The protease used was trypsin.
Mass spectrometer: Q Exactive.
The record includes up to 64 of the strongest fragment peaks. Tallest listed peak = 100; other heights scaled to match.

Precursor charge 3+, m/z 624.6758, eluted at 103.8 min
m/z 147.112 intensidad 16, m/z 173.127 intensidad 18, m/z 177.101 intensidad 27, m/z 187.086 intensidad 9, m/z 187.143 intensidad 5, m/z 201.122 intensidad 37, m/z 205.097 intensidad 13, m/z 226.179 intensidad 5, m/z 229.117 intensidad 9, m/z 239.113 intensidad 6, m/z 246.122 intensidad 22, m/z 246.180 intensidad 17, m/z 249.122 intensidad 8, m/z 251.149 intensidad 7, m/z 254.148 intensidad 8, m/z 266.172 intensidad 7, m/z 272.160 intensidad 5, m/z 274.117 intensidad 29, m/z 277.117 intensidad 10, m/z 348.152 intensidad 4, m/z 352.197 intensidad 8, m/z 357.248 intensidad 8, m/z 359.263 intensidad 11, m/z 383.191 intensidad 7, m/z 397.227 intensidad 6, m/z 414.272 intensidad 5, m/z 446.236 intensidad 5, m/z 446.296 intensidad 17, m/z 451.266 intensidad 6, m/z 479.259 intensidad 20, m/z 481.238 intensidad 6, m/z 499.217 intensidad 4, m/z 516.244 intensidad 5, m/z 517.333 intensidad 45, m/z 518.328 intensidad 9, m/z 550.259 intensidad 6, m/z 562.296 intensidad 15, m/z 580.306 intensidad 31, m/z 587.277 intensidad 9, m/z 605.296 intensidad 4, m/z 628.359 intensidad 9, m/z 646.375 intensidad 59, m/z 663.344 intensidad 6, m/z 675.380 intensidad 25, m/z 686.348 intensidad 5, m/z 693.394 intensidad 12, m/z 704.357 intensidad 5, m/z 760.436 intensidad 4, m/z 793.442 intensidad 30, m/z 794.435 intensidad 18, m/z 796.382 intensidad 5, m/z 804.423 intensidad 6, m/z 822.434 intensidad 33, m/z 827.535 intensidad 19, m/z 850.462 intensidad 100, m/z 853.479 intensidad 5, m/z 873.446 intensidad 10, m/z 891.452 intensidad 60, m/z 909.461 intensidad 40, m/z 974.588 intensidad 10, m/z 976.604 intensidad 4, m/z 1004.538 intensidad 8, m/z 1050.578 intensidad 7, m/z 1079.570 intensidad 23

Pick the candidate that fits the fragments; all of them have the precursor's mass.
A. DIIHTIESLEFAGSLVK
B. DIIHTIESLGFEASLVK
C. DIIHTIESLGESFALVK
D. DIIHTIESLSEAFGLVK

Candidate B. The counts of b and y ions that match are 12 for A, 17 for B, 14 for C and 11 for D.

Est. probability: 99%
Peak identities: 147.11 y1; 177.10 int GF-CO; 201.12 a2; 205.10 int GF; 229.12 b2; 239.11 int HT; 246.18 y2; 249.12 int FE-CO; 251.15 int IH; 254.15 int ASL-H2O; 272.16 int ASL; 277.12 int FE; 348.15 int FEA; 352.20 int IHT; 359.26 y3; 397.23 y7 2+; 446.24 b8-H2O 2+; 446.30 y4; 451.27 a4; 479.26 b4; 481.24 int HTIE; 517.33 y5; 562.30 b5-H2O; 580.31 b5; 628.36 y6-H2O; 646.38 y6; 675.38 b6-H2O; 693.39 b6; 793.44 y7; 794.44 a7; 804.42 b7-H2O; 822.43 b7; 850.46 y8; 891.45 b8-H2O; 909.46 b8; 1004.54 b9-H2O; 1050.58 y10; 1079.57 b10